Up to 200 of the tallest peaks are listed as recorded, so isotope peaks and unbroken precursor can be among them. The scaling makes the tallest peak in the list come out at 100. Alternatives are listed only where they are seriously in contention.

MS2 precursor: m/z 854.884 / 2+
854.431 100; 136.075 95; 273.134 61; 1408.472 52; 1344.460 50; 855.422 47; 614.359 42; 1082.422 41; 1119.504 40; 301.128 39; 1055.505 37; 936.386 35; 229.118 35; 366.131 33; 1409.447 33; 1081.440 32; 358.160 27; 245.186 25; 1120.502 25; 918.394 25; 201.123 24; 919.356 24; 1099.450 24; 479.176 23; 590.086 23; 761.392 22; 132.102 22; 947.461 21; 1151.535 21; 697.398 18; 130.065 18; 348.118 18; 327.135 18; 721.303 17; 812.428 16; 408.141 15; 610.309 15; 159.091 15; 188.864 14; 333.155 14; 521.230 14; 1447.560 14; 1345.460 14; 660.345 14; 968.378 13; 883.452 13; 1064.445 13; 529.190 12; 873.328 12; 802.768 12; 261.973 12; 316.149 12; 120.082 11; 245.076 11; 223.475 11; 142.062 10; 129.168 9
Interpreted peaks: 132.10 [y(1)]; 136.08 [immonium Y]; 201.12 [a(2)]; 229.12 [b(2)]; 245.19 [y(2)]; 316.15 [int SDI]; 348.12 [int YSD-H2O]; 358.16 [b(3)]; 366.13 [int YSD]; 408.14 [int DEY]; 479.18 [int DEYA]; 521.23 [b(4)]; 529.19 [int YYSD]; 610.31 [y(5)]; 721.30 [b(6)]; 918.39 [b(8)-H2O]; 919.36 [b(8)-NH3]; 936.39 [b(8)]; 1081.44 [b(9)-H2O]; 1082.42 [b(9)-NH3]; 1099.45 [b(9)]; 1447.56 [b(12)-NH3]
Top candidate: IDEYAENTYYSDII - 99%
Mods: none | Monoisotopic mass: 1707.7516 Da | Neutral mass: 1707.753 Da | Stretches of unproven order: I1-D2, A5-E6, N7-T8, Y10-D12

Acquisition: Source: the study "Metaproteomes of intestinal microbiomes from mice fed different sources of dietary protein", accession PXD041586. Recorded for this sample: strain: C57BL/6J; material: feces; treatment: 20% casein protein diet. The proteins were cleaved with trypsin. Spectra from Q Exactive HF, fragmentation method HCD.